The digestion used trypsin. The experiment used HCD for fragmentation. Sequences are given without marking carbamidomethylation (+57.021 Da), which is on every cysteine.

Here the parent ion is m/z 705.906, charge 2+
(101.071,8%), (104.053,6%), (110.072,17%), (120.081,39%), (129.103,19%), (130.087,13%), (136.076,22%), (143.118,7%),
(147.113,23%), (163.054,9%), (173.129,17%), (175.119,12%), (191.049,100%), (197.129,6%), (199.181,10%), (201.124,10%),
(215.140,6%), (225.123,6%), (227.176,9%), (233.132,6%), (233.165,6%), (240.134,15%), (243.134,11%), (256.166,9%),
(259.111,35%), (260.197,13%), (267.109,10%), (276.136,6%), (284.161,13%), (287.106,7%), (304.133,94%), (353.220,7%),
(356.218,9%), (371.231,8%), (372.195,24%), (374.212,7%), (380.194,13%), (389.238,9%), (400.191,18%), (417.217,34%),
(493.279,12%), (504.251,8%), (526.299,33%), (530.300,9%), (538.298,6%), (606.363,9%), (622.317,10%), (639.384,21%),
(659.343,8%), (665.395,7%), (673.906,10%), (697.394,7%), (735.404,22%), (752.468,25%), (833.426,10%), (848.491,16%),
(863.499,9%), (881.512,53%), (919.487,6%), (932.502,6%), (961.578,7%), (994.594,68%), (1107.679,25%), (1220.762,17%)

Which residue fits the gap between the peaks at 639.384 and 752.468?
Peak-to-peak difference 113.084; matches leucine or isoleucine (L/I), residue mass 113.084.

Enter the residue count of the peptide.
Residue count: 11.

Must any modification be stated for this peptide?
Yes. Modification(s): carbamylation on the N-terminus and oxidation on M1.

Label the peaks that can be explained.
147.113	y1
260.197	y2
389.238	y3
526.299	y4
639.384	y5
752.468	y6
881.512	y7
994.594	y8
1107.679	y9
1220.762	y10
191.049	b1
304.133	b2
417.217	b3
530.300	b4
659.343	b5
129.103	y1-H2O
130.087	y1-NH3
371.231	y3-H2O
863.499	y7-H2O
240.134	b2-CH4SO
353.220	b3-CH4SO
163.054	a1
276.136	a2
673.906	parent-CH4SO^2+
697.394	parent-NH3^2+
199.181	int(LL-CO)
215.140	int(LE-CO)
225.123	int(LE-H2O)
227.176	int(LL)
243.134	int(LE)
267.109	int(HE)
356.218	int(LLE)
380.194	int(LHE)
493.279	int(EILH)
104.053	imm M
110.072	imm H

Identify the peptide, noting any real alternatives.
(+43.01)-M(+15.99)LLLEILHEIK (prob. 99%)

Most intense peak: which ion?
Peak at m/z 191.049, assigned b1: the first residue (M), charge 1+.